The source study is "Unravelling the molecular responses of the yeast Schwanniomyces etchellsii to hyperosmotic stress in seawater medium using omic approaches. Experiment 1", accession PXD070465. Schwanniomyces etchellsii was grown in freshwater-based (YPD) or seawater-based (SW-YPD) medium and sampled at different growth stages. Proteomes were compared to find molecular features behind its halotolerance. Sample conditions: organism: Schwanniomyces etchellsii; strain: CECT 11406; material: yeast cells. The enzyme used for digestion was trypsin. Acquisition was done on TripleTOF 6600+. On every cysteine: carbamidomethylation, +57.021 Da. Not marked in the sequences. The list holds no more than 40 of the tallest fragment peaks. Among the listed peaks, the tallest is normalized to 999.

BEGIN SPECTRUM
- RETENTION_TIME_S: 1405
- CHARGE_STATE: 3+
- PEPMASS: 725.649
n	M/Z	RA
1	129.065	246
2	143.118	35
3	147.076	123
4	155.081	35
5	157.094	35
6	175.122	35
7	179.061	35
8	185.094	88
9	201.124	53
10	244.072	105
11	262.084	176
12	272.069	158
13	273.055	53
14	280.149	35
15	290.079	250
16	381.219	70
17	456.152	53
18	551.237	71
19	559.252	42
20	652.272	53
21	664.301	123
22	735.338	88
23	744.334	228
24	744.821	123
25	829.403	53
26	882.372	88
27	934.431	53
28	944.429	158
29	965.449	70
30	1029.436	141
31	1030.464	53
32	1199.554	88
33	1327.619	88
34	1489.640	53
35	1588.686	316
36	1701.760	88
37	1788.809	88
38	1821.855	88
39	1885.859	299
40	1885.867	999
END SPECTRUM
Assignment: ECPSITCGAGIFM(+15.99)ADMKDR (good)
Modifications: oxidation on M13
Formula: C88H143N25O31S4
Bonds covered: 12 of 18
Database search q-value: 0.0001
Order taken from the database: E1-C2, G8-A9, G10-I11, D15-D18
Annotated peaks: 175.122 -> y1 | 664.301 -> y5 | 735.338 -> y6 | 882.372 -> y7 | 1029.436 -> y8 | 1199.554 -> y10 | 1327.619 -> y12 | 744.334 -> y13²⁺ | 1588.686 -> y14 | 1701.760 -> y15 | 1788.809 -> y16 | 1885.859 -> y17 | 290.079 -> b2 | 965.449 -> y8-CH4SO | 1821.855 -> y17-CH4SO | 934.431 -> y17-H2O²⁺ | 272.069 -> b2-H2O | 456.152 -> b4-H2O | 262.084 -> a2 | 129.065 -> internal GA | 185.094 -> internal PS | 201.124 -> internal SI | 559.252 -> internal PSITC